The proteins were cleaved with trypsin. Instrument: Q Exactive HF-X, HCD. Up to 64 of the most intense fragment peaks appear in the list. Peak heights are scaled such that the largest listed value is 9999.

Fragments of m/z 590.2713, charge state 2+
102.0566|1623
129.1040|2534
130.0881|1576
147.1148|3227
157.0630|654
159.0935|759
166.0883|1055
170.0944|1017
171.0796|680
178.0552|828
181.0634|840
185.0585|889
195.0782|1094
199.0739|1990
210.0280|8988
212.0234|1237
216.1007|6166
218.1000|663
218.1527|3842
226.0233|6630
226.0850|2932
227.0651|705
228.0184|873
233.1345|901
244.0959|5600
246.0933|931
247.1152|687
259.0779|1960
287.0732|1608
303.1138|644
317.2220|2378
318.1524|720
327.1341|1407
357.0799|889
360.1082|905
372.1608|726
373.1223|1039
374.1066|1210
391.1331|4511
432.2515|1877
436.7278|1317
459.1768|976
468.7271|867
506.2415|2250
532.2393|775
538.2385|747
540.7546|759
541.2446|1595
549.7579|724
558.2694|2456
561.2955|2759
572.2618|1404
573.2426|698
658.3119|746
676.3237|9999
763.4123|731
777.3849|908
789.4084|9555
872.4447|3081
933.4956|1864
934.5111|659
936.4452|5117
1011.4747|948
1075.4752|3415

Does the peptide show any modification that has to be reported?
Yes. Modification(s): oxidation on M3.

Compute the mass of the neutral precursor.
1178.528 Da, where the mass equals 2 times (m/z − 1.00728).

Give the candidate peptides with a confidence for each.
NEM(+15.99)IDEDVAK, very strong, 99%

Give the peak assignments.
mz,ion
676.3237,y6
789.4084,y7
216.1007,a2
244.0959,b2
936.4452,y8
391.1331,b3
218.1527,y2
147.1148,y1
872.4447,y8-CH4SO
226.0850,b2-H2O
561.2955,y5
129.1040,y1-H2O
558.2694,precursor-CH4SO²⁺
317.2220,y3
432.2515,y4
102.0566,imm E
130.0881,y1-NH3
327.1341,b3-CH4SO
436.7278,y8-CH4SO²⁺
374.1066,b3-NH3
373.1223,b3-H2O
459.1768,int(DEDV)
360.1082,int(DED)
468.7271,y8²⁺
658.3119,y6-H2O

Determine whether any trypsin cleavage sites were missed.
No missed cleavages.